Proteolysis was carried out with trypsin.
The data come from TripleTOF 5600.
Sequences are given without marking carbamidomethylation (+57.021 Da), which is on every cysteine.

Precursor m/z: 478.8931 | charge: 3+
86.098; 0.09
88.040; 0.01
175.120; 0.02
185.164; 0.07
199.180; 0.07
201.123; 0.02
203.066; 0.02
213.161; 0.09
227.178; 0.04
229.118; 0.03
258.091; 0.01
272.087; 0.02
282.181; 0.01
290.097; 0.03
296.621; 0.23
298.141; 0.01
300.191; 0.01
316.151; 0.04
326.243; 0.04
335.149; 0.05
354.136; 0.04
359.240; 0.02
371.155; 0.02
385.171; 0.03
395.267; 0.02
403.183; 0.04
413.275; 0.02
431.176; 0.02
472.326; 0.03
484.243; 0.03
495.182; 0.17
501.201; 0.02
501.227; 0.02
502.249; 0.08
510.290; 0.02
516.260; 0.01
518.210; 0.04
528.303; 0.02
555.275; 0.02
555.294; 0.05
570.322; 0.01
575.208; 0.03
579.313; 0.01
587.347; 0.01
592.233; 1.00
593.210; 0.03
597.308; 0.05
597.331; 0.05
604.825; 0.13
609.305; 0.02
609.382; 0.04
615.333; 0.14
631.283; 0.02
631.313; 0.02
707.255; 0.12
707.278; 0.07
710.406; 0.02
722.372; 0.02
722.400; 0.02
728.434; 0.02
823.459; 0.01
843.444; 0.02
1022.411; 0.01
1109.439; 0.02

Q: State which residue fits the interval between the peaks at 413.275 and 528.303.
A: Between the peaks lies a gap of 115.028, matching aspartate (D), for which the residue mass is 115.027.

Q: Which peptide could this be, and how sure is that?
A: {"VLISDSLDPCCR": "99%"}

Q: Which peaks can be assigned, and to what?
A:
592.233  y4
296.621  y4²⁺
495.182  y3
615.333  b6
707.255  y5
213.161  b2
86.098  immonium L/I
185.164  a2
597.331  b6-H2O
335.149  y2
316.151  internal ISD
403.183  internal ISDS
354.136  y5²⁺
326.243  b3
575.208  y4-NH3
290.097  internal SDS
229.118  internal LD
843.444  b8
413.275  b4
201.123  internal IS
528.303  b5
395.267  b4-H2O
272.087  internal SDS-H2O
203.066  internal SD
1109.439  y9
431.176  internal DSLD
710.406  b7-H2O
175.120  y1
510.290  b5-H2O
258.091  internal PC
88.040  immonium D
298.141  internal ISD-H2O
1022.411  y8

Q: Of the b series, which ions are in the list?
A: b2, b3, b4, b5, b6 and b8.

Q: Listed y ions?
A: y1, y2, y3, y4, y5, y8 and y9.

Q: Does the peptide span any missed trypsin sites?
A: Zero missed sites.

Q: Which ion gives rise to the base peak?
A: The peak at m/z 592.233 comes from y4, that is, the last 4 residues (PCCR), charge 1+.